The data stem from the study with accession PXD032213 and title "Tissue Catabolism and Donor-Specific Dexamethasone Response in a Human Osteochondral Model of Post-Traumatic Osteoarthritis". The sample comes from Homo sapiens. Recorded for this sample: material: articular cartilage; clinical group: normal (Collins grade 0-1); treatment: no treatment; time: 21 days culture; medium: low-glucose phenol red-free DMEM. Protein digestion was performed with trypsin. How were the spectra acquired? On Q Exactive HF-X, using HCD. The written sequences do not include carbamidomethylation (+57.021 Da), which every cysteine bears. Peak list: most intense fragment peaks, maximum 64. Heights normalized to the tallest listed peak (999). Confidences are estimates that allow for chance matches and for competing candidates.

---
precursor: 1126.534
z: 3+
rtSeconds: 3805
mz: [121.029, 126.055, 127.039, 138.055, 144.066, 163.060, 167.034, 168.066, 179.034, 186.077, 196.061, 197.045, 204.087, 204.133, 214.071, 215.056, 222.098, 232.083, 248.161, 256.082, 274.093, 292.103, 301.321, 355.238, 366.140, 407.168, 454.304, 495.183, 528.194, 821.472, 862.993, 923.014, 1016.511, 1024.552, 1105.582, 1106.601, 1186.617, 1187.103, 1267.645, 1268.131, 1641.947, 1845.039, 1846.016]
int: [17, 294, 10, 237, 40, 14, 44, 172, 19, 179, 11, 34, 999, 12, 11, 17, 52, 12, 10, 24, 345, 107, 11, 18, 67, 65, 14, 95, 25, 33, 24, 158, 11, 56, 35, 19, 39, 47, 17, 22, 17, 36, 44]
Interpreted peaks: 248.161 is y2, 355.238 is b3, 454.304 is b4, 138.055 is oxonium HexNAc fragment, 144.066 is oxonium HexNAc fragment, 168.066 is oxonium HexNAc-2H2O, 186.077 is oxonium HexNAc-H2O, 204.087 is oxonium HexNAc, 274.093 is oxonium NeuAc-H2O, 292.103 is oxonium NeuAc, 366.140 is oxonium HexHexNAc, 528.194 is oxonium Hex2HexNAc, 821.472 is Y0^2+, 923.014 is Y1^2+, 1024.552 is Y2^2+, 1105.582 is Y3^2+, 1186.617 is Y4^2+, 1267.645 is Y5^2+, 1641.947 is Y0, 1845.039 is Y1
Likeliest peptide: LLQVVYLHSNNITK plus an N-glycan near 1736 Da; its composition is open
Est. probability: 90%
Neutral mass: 3376.580 Da